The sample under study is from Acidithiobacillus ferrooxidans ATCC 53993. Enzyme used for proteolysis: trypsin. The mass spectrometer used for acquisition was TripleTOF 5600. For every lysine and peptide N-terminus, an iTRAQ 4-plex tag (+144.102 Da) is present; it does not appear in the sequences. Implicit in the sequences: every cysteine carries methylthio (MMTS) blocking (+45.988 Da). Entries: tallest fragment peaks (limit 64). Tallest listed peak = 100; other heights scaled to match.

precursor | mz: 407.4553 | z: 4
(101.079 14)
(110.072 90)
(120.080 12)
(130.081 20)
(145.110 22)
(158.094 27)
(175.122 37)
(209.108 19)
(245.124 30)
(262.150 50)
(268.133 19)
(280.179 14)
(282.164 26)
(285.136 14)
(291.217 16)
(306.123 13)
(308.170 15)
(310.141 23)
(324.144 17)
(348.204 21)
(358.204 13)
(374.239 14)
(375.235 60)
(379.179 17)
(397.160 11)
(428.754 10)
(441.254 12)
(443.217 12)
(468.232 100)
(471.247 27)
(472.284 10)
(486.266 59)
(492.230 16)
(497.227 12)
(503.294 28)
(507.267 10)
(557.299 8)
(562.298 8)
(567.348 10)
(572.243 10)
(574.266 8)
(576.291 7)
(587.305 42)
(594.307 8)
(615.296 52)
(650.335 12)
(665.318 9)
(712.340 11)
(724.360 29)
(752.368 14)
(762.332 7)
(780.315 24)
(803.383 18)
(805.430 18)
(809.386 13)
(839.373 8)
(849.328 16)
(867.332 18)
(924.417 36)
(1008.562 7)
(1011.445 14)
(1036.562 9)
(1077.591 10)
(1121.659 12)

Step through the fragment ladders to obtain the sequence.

The neutral mass calculated from the precursor m/z 407.4553 and charge 4+ is 1625.792 Da.

In the y series, reading runs from the C-terminus and begins at water plus a proton (19.018):
y1 175.122: +156.104 = R
y2 262.150: +87.028 = S
y3 375.235: +113.085 = L/I
y4 503.294: +128.059 = Q
From the last y ion up to MH+: 1123.51 = residues not identified by this step

Series: b; read from: N-terminus; start: a proton (1.007):
b1 282.164: +281.157 = H with the terminal +144.10
b 468.232: +186.068 = a mass that would fit W, or A + D, or E + G
b 615.296: +147.064 = F
b 752.368: +137.072 = H
b 809.386: +57.018 = G
b 924.417: +115.031 = D
b 1011.445: +87.028 = S

Across the two ladders, b 1011.445 to the complement of y 503.294: 113.07 = L/I

Reading, N- to C-terminus: H[186.068]FHGDSLQLSR (unresolved stretches are given as masses). L stands for leucine or isoleucine, which have the same mass.

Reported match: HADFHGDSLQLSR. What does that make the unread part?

186.068 = AD (calculated 186.064)
Whole peptide: calculated 1625.803 Da, measured 1625.792.

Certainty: firm
Explained peaks: 110.072 H immonium, 120.080 F immonium, 145.110 intact tag, 158.094 y1-NH3, 175.122 y1, 245.124 y2-NH3, 262.150 y2, 282.164 b1, 285.136 int. FH, 358.204 y3-NH3, 375.235 y3, 468.232 b3, 486.266 y4-NH3, 497.227 b8-H2O 2+, 503.294 y4, 587.305 a4, 615.296 b4, 724.360 a5, 752.368 b5, 809.386 b6, 924.417 b7, 1011.445 b8